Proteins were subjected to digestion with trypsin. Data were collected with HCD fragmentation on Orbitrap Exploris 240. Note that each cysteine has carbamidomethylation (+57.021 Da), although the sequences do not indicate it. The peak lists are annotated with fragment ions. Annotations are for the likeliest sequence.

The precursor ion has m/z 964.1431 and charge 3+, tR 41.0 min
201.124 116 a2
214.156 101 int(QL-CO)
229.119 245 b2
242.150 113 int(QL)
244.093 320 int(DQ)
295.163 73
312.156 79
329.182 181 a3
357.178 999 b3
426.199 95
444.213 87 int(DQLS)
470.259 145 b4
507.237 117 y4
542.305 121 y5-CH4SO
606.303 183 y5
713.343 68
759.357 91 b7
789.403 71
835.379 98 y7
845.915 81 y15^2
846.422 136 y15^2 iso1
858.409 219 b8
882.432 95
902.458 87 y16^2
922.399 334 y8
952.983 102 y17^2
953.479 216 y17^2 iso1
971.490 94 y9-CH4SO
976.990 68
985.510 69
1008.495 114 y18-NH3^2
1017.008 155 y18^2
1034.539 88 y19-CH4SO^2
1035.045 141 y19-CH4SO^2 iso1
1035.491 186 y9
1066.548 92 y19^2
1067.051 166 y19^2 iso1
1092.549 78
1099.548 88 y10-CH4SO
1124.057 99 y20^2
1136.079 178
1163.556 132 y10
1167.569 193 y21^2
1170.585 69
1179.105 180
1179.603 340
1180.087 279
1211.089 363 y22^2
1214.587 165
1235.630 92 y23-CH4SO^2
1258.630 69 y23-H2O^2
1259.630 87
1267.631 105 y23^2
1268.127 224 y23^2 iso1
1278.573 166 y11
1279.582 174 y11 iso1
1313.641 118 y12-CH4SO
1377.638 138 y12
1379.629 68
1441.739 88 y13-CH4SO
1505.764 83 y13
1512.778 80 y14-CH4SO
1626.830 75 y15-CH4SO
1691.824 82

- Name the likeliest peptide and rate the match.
  IDQLSSDVQTLNAKVDQLSNDVNAM(ox)R, probability 99%

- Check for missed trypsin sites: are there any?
  1, on the C-terminal side of K14.